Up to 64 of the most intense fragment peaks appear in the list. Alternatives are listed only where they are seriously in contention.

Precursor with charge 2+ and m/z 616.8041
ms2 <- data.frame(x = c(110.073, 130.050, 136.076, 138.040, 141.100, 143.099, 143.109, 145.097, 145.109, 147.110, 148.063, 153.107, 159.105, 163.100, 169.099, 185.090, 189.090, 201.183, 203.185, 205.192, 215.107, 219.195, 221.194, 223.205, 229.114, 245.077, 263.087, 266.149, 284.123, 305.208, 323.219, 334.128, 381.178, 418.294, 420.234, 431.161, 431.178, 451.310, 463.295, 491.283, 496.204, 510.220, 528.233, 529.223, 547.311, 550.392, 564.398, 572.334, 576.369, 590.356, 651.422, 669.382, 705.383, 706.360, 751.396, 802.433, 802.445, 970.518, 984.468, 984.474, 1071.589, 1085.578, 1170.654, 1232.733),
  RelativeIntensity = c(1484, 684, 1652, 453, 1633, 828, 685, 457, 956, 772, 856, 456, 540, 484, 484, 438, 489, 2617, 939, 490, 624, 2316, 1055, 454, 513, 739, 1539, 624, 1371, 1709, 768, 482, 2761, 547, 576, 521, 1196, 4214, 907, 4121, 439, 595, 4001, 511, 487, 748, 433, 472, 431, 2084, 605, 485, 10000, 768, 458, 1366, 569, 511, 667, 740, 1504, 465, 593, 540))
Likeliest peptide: [iTRAQ8plex]-WVDPPADE
Confidence: confident
Molecular formula: C49[13C]7H81N12[15N]O18
Precursor mass error: -7.4 ppm
Neutral mass: 1231.594 Da
What each peak is:
130.050,y1-H2O
148.063,y1
245.077,y2-H2O
263.087,y2
266.149,int PPA
284.123,int PAD
334.128,y3
381.178,int DPPA
431.178,y4
463.295,a1
491.283,b1
510.220,y5-H2O
528.233,y5
590.356,b2
705.383,b3
802.445,b4
970.518,b6
1085.578,b7

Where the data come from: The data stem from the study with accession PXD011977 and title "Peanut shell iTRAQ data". The sample under study is from Arachis hypogaea. The digestion used trypsin. Run on TripleTOF 5600.